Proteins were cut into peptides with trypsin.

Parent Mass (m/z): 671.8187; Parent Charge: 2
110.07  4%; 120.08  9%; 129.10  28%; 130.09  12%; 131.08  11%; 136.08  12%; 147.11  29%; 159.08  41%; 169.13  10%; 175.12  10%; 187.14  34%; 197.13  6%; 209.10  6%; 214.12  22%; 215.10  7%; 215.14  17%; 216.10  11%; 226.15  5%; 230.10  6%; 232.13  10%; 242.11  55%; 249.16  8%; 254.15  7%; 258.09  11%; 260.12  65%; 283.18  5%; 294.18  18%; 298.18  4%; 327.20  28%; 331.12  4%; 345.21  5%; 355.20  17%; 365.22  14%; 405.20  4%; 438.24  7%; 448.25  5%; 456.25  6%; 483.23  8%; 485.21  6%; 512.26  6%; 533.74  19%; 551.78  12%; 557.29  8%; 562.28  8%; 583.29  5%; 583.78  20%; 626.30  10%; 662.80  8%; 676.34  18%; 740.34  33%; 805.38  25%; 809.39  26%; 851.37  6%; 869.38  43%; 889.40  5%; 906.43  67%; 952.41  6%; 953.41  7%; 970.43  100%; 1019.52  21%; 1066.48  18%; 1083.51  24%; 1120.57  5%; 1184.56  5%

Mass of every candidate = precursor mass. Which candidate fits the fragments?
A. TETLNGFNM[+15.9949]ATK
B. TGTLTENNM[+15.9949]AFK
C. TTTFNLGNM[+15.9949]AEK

TGTLTENNM[+15.9949]AFK (B). Matched b and y ions by option: 1 for A, 12 for B and 1 for C.

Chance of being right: 0.99
Peak identities: y_1 (147.11), y_2 (294.18), y_3 (365.22), y_4 (512.26), y_5 (626.30), y_6 (740.34), y_7 (869.38), y_8 (970.43), y_9 (1083.51), y_10 (1184.56), b_2 (159.08), b_3 (260.12), y_1-18 (129.10), y_1-17 (130.09), y_4-64 (448.25), y_6-64 (676.34), y_7-64 (805.38), y_7-18 (851.37), y_8-64 (906.43), y_8-18 (952.41), y_8-17 (953.41), y_9-64 (1019.52), y_9-17 (1066.48), y_10-64 (1120.57), y_10-18^2+ (583.78), b_3-18 (242.11), b_4-18 (355.20), b_5-18 (456.25), a_2 (131.08), a_3 (232.13), int. TL-28 (187.14), int. TL-18 (197.13), int. TL (215.14), immonium F (120.08)